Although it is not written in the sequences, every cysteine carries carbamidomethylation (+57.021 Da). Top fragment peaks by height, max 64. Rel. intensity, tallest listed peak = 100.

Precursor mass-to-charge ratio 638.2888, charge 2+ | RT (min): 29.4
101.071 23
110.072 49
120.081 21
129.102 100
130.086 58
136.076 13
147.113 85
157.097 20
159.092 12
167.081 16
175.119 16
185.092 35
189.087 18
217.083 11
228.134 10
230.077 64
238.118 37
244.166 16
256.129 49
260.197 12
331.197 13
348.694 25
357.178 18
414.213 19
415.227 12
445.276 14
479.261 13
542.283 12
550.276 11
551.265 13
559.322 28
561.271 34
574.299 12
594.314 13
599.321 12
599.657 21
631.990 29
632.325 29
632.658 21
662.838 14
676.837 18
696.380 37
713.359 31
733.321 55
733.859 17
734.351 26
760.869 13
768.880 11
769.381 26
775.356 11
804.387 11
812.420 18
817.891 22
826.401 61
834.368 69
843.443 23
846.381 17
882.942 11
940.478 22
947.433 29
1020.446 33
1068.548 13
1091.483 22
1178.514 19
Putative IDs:
  PSAWTGDGAGGSGR, 0.99
Modified residues: none
Calculated monoisotopic mass: 1274.5640 Da
Mass error: -0.7 ppm
Intensity explained: 30%
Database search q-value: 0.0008
Order taken from the database: G6-D7, G8-G13
Ions assigned:
y1: 175.119
y7: 561.271
y9: 733.321
y10: 834.368
y11: 1020.446
y12: 1091.483
y13: 1178.514
b2: 185.092
b3: 256.129
b2-H2O: 167.081
b3-H2O: 238.118
a2: 157.097
a3: 228.134
GDG internal: 230.077
imm W: 159.092

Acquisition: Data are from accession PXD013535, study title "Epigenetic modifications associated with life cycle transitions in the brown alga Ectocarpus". Organism(s): Ectocarpus siliculosus. Sample details: strain: Ec32; material: histones from isolated nuclei; extract: acid-extracted histones, SDS-PAGE gel band, protease digest. The protease used was trypsin. The instrument was Q Exactive HF-X, and the fragmentation method was HCD.